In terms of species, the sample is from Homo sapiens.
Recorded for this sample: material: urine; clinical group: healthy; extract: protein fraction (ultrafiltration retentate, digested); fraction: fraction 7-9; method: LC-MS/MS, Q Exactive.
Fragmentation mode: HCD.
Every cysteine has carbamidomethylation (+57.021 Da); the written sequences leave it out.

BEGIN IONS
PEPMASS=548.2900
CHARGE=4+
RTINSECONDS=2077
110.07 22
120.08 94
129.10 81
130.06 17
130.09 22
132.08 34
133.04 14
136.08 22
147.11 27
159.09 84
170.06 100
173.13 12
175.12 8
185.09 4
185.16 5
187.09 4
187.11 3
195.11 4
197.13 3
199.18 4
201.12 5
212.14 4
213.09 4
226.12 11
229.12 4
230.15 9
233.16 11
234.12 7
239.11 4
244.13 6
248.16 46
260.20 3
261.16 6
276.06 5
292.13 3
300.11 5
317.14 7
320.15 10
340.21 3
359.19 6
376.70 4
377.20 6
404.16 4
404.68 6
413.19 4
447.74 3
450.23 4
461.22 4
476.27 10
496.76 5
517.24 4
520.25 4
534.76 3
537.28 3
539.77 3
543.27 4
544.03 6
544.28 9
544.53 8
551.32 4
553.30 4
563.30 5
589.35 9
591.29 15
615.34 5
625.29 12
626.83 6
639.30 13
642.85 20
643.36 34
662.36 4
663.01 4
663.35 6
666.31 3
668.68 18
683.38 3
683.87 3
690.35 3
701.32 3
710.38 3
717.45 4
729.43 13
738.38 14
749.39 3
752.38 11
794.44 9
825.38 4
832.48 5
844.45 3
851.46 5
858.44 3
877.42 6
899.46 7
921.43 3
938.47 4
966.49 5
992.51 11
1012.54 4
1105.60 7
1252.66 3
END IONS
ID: WCRPPQIFLCDKIVETK, highly likely, 90%
Formula: C99H156N26O26S2; Intensity explained: 49%; Cleavages seen: 14 of 16; Order not shown by the fragments: P4-Q6
Peak labels: [(120.08, "F immonium"), (129.10, "y1-H2O"), (130.09, "y1-NH3"), (133.04, "C(cam) immonium"), (147.11, "y1"), (159.09, "W immonium"), (230.15, "y2-H2O"), (248.16, "y2"), (292.13, "b4-NH3++"), (359.19, "y3-H2O"), (377.20, "y3"), (404.16, "internal CDK"), (404.68, "b6-NH3++"), (413.19, "b6++"), (461.22, "b7-NH3++"), (476.27, "y4"), (496.76, "y8++"), (517.24, "internal LCDK"), (534.76, "b8-NH3++"), (543.27, "b8++"), (544.03, "prec-NH3++++"), (544.28, "prec-NH3++++ 13C"), (544.53, "prec-NH3++++ 13C2"), (553.30, "y9++"), (589.35, "y5"), (615.34, "y15+++"), (626.83, "y10++"), (668.68, "y16+++"), (683.38, "y11++"), (717.45, "y6"), (825.38, "b6"), (832.48, "y7"), (844.45, "y14++"), (921.43, "b7-NH3"), (938.47, "b7"), (992.51, "y8"), (1105.60, "y9"), (1252.66, "y10")]